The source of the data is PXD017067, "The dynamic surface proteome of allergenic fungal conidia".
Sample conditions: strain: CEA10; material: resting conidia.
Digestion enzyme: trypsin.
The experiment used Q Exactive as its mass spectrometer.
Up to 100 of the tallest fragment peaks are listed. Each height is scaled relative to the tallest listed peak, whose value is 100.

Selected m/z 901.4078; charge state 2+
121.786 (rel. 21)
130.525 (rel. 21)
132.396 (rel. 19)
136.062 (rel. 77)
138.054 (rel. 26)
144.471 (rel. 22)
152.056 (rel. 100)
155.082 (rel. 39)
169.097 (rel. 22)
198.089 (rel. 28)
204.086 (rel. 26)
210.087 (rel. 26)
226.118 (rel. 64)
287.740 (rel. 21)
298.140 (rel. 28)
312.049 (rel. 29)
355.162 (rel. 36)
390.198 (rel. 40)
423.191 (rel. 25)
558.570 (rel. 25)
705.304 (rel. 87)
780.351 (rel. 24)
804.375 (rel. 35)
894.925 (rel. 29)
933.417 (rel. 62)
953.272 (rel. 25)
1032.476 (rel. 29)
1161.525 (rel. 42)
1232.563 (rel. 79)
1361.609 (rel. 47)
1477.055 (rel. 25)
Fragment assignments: 390.198 y3 +NEK | 705.304 y6 +GEE | 804.375 y7 +V | 933.417 y8 +E | 1032.476 y9 +V | 1161.525 y10 +E | 1232.563 y11 +A | 1361.609 y12 +E | 198.089 b3-H2O | 155.082 internal GP | 169.097 internal PA | 226.118 internal AGP | 298.140 internal PAE | 355.162 internal GPAE
Top hit: GSAGPAEAEVEVGEENEK
Probability: 90%
Formula: C73H116N20O33
Calculated mass: 1800.8014 Da
Cleavages seen: 8 of 17
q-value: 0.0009
Protein match: Conserved glutamic acid-rich protein (AFUA_3G12790, Q4WYE9)
Observed mass: 1800.801 Da
Order not shown by the fragments: G1-A6, G13-E15, N16-K18